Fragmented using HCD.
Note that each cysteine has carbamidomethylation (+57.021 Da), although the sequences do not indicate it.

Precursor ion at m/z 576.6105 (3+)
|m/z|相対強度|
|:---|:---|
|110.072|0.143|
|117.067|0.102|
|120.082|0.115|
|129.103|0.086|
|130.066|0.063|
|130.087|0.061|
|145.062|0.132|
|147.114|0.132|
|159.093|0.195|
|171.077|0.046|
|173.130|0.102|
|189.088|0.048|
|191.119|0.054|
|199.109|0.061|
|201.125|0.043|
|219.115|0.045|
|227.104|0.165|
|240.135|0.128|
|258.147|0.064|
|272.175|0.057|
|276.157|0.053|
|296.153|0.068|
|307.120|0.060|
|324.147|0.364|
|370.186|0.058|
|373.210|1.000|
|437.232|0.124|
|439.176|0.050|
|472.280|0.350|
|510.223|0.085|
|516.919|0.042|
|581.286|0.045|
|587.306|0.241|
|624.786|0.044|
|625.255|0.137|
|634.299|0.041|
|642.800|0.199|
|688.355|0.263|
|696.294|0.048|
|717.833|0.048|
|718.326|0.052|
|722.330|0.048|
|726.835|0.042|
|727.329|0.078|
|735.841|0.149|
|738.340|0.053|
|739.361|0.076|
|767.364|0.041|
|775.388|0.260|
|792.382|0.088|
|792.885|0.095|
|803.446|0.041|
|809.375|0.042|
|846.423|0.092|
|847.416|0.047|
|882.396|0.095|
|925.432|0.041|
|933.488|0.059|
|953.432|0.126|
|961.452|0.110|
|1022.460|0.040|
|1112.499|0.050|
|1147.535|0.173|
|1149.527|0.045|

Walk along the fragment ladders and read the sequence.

With m/z 576.6105 and charge 3+, the precursor has a neutral mass of 1726.810 Da.

Reading the y ions from the C-terminus, with water plus a proton (19.018) as the start:
y1 147.114: +128.096 = K
y2 276.157: +129.043 = E
y3 373.210: +97.053 = P
y4 472.280: +99.070 = V
y5 587.306: +115.026 = D
y6 688.355: +101.049 = T
y7 775.388: +87.033 = S
y8 846.423: +71.035 = A
y9 961.452: +115.029 = D
y10 1147.535: +186.083 = W
Interval from the last y ion to the full peptide (MH+): 580.28 = an unresolved gap

The b series goes from the N-terminus, and its starting value is a proton (1.007):
b2 145.062: +144.055 = a gap that could be G + S
b3 258.147: +113.085 = L/I
b5 581.286: +323.139 = a gap that could be H + W
b6 767.364: +186.078 = W
b7 882.396: +115.032 = D
b8 953.432: +71.036 = A

Sequence with mass gaps: <gap 144.055>L<gap 323.139>WDASTDVPEK. I and L are not distinguished.

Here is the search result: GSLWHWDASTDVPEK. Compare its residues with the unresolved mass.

GS weighs 144.053, for the gap of 144.055.
WH weighs 323.138, for the gap of 323.139.
Peptide mass: 1726.795 Da (calculated).

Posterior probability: 0.99
Ions assigned:
147.114	y1
276.157	y2
373.210	y3
472.280	y4
587.306	y5
688.355	y6
775.388	y7
846.423	y8
961.452	y9
1147.535	y10
642.800	y11^2
735.841	y12^2
792.382	y13^2
145.062	b2
258.147	b3
581.286	b5
767.364	b6
882.396	b7
953.432	b8
726.835	b13^2
129.103	y1-18
130.087	y1-17
727.329	y12-17^2
240.135	b3-18
1022.460	b9-18
717.833	b13-18^2
117.067	a2
925.432	a8
171.077	int ST-18
173.130	int SL-28
189.088	int ST
199.109	int PE-28
201.125	int SL
227.104	int PE
296.153	int WH-28
324.147	int WH
437.232	int LWH
439.176	int HWD
625.255	int WHWD
110.072	H immonium
159.093	W immonium
792.885	y13^2 isotope